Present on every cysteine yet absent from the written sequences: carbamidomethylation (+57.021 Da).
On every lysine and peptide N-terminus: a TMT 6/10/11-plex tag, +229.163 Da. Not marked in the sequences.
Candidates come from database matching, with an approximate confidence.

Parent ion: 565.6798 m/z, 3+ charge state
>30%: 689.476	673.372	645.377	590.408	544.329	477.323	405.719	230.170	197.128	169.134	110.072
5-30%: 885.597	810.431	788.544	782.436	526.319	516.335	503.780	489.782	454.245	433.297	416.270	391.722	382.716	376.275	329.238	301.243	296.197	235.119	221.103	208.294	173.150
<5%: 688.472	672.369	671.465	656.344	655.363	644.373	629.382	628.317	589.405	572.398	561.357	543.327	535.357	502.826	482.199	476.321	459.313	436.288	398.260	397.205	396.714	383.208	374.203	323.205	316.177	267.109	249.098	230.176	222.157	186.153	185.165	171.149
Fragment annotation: y1 = 376.275; y2 = 477.323; y3 = 590.408; y4 = 689.476; y5 = 788.544; y6 = 885.597; b1 = 329.238; b2 = 416.270; b3 = 544.329; b4 = 673.372; b5 = 810.431; b5(2+) = 405.719; b6(2+) = 454.245; b7(2+) = 503.780; y2-H2O = 459.313; y3-H2O = 572.398; y4-H2O = 671.465; y7-H2O(2+) = 502.826; b2-H2O = 398.260; b3-H2O = 526.319; b4-H2O = 655.363; b4-NH3 = 656.344; b5-H2O(2+) = 396.714; b5-NH3(2+) = 397.205; a1 = 301.243; a3 = 516.335; a4 = 645.377; a5 = 782.436; int. PV-CO = 169.134; int. PV = 197.128; int. HP = 235.119; int. EH-H2O = 249.098; int. EH = 267.109; int. PVV = 296.197; int. SQEH = 482.199; imm(H) = 110.072; intact tag = 230.170
Sequence: VSQEHPVVLTK
Chance of being right: 99%
Modified residues: only the fixed ones
Calculated mass: 1694.0133 Da
Share of listed intensity explained: 87%
Backbone bonds with an ion: 10 of 10
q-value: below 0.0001
Protein match: Carbamoyl-phosphate synthase [ammonia], mitochondrial (CPS1, P31327)
Protein positions: 1158-1168
Neutral mass: 1694.018 Da
Order not fixed by the main ion series: none

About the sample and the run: Taxon: Homo sapiens. Recorded for this sample: run type: fraction series; material: cells; fraction: 7. Enzyme: trypsin. Precursors were fragmented using HCD; instrument: Q Exactive HF.